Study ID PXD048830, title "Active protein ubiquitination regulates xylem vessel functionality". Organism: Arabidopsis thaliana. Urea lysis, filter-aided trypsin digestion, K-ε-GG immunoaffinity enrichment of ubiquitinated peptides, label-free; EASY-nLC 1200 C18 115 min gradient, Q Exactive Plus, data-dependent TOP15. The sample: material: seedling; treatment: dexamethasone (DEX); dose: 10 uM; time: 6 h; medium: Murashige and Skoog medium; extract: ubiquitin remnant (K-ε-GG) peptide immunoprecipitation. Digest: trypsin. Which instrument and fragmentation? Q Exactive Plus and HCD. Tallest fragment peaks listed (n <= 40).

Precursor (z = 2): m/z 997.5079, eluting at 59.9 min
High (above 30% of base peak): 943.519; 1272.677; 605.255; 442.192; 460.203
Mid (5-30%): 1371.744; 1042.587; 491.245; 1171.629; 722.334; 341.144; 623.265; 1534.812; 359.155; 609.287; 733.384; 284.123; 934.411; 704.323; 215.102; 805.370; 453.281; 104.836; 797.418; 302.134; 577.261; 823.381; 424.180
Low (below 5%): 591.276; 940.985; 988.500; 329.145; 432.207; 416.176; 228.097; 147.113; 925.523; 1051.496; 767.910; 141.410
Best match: (ac)-ATSGTYVTEVPLK(gg)GSAEK
Assignment confidence: 99%
Modifications: acetylation on the N-terminus and a diglycine remnant of ubiquitin on K13
Mass error: +0.4 ppm
Matched intensity: 91%
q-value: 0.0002
Explained peaks: y1 at 147.11, y5 at 491.25, y6 at 733.38, y8 at 943.52, y9 at 1042.59, y10 at 1171.63, y11 at 1272.68, y12 at 1371.74, y13 at 1534.81, y13^2 at 767.91, y17^2 at 940.99, b2 at 215.10, b3 at 302.13, b4 at 359.16, b5 at 460.20, b6 at 623.27, b7 at 722.33, b8 at 823.38, b10 at 1051.50, b3-H2O at 284.12, b4-H2O at 341.14, b5-H2O at 442.19, b6-H2O at 605.26, b7-H2O at 704.32, b8-H2O at 805.37, b9-H2O at 934.41, a5 at 432.21, p-H2O^2 at 988.50, PLK(gg) internal at 453.28